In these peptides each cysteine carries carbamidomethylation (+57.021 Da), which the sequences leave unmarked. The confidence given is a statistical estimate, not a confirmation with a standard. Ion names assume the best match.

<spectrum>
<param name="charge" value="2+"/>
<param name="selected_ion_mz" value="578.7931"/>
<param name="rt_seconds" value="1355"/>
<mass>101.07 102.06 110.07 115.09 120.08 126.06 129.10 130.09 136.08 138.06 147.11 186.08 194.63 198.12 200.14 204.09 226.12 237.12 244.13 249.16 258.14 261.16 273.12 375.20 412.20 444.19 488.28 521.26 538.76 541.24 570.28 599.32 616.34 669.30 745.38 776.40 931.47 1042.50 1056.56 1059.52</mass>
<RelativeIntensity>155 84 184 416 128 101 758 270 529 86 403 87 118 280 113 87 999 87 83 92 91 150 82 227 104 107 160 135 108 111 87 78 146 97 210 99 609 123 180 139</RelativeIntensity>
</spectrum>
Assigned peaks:
101.07,Q immonium
102.06,E immonium
129.10,y1-H2O
130.09,y1-NH3
147.11,y1
198.12,a2
226.12,b2
244.13,y2-NH3
261.16,y2
375.20,y3
412.20,b3
444.19,int. QWE
488.28,y4
521.26,y8-H2O^2
541.24,b4
570.28,p-NH3^2
599.32,y5-NH3
616.34,y5
669.30,b5
745.38,y6
931.47,y7
1042.50,y8-NH3
1059.52,y8
What it could be:
  PQWEQLNNK, 0.99
Precursor error: +3.8 ppm | Share of listed intensity explained: 68% | From protein: Heparin cofactor 2 (SERPIND1, P05546) | Location: 40-48 | Taxon: Homo sapiens | Measured neutral mass: 1155.572 Da | Order not shown by the fragments: none

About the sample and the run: In terms of species, the sample is from Homo sapiens. Sample details: material: blood plasma; clinical group: obesity; extract: undepleted plasma digest. Fragmentation = HCD.